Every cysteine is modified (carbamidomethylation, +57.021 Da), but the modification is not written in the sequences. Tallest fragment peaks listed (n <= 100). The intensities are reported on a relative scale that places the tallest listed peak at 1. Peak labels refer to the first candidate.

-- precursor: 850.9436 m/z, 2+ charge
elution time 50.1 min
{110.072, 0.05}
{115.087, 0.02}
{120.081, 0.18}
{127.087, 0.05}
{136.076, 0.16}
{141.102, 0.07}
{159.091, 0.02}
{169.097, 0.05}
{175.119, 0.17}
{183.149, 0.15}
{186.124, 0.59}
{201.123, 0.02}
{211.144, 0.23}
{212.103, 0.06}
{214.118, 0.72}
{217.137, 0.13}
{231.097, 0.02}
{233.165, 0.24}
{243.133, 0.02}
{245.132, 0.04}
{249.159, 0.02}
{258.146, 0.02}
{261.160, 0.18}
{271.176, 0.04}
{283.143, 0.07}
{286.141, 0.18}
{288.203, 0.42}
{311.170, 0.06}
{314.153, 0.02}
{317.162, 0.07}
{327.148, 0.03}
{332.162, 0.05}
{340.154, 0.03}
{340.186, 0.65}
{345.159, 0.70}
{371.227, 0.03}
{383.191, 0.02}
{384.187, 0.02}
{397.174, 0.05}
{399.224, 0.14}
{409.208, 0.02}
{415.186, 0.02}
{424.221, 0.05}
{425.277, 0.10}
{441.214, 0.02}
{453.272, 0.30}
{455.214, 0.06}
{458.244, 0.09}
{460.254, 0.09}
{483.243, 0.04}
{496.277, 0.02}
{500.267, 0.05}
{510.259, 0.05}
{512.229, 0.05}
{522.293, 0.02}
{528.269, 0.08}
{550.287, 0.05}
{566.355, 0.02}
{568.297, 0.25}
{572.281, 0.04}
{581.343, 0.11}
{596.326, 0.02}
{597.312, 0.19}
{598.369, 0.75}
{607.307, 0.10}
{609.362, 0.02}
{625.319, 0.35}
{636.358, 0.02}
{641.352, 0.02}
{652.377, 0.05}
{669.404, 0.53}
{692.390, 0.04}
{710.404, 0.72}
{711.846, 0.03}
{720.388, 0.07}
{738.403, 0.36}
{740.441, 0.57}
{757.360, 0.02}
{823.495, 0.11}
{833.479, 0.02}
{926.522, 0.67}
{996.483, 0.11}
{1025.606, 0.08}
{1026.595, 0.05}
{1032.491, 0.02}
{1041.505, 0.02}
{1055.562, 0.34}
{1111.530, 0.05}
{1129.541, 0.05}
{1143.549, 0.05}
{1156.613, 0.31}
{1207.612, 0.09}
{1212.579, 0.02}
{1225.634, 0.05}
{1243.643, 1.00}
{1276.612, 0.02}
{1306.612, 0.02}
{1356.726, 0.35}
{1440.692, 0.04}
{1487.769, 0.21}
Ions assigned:
m/z 175.119: y1
m/z 288.203: y2
m/z 598.369: y5
m/z 669.404: y6
m/z 740.441: y7
m/z 926.522: y8
m/z 1055.562: y9
m/z 1156.613: y10
m/z 1243.643: y11
m/z 1356.726: y12
m/z 1487.769: y13
m/z 214.118: b2
m/z 345.159: b3
m/z 458.244: b4
m/z 271.176: y2-17
m/z 581.343: y5-17
m/z 652.377: y6-17
m/z 1225.634: y11-18
m/z 327.148: b3-18
m/z 441.214: b4-17
m/z 757.360: b7-18
m/z 186.124: a2
m/z 317.162: a3
m/z 141.102: internal AP-28
m/z 169.097: internal AP
m/z 201.123: internal IS
m/z 212.103: internal PN
m/z 217.137: internal MI-28
m/z 231.097: internal TE
m/z 245.132: internal MI
m/z 311.170: internal PNV
m/z 314.153: internal MIS-18
m/z 332.162: internal MIS
m/z 159.091: immonium W
Suggested sequence: NVMISTEWAAPNVLR - 99%
Modifications: none; Calculated monoisotopic mass: 1699.8716 Da; Error: +0.6 ppm; Protein match: Methanethiol oxidase (SELENBP1, Q13228); Location: 197-211; Species: Homo sapiens; Precursor neutral mass: 1699.873 Da; Order not shown by the fragments: N1-V2, P11-V13

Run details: Source species: Homo sapiens. Precursors were fragmented using HCD.